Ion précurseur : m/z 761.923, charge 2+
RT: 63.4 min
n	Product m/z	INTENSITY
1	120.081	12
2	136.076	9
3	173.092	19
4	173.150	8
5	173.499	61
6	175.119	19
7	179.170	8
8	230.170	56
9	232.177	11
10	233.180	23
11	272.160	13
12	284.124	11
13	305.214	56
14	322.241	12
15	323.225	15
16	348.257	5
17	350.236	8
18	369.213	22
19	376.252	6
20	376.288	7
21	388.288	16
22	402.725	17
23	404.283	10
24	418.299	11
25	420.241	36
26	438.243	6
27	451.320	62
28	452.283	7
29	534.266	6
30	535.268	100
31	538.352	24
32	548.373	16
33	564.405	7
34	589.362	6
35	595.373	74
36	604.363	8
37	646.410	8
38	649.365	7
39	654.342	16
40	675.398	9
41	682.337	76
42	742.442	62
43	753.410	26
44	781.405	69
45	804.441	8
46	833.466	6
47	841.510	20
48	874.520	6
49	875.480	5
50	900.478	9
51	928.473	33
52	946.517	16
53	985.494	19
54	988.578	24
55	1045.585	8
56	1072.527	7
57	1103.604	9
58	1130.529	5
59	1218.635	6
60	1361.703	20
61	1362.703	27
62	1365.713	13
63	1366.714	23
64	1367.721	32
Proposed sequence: [TMTpro]-DDFVFGSK[TMTpro] 99%
Molecular formula: C58[13C]14H109N11[15N]4O20; Intensity explained: 54%; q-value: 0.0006; Protein match: Similar to GPI7 (Predicted) (Pigg, A6KPG3); Location: 78-85; Taxon: Rattus norvegicus
Peak annotations: 535.27 -> b2; 682.34 -> b3; 595.37 -> y3; 781.41 -> b4; 742.44 -> y4; 451.32 -> y1; 305.21 -> intact tag; 420.24 -> b1; 928.47 -> b5; 753.41 -> precursor-NH3++; 538.35 -> y2; 988.58 -> y6; 841.51 -> y5; 985.49 -> b6; 654.34 -> a3; 120.08 -> imm F; 1103.60 -> y7; 900.48 -> a5; 1072.53 -> b7

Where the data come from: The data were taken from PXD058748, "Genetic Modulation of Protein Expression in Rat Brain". Species: Rattus norvegicus. Sample conditions: material: whole brain. Peptides were generated by digestion with trypsin. Peptides were fragmented with HCD and the spectra were recorded on Orbitrap Fusion.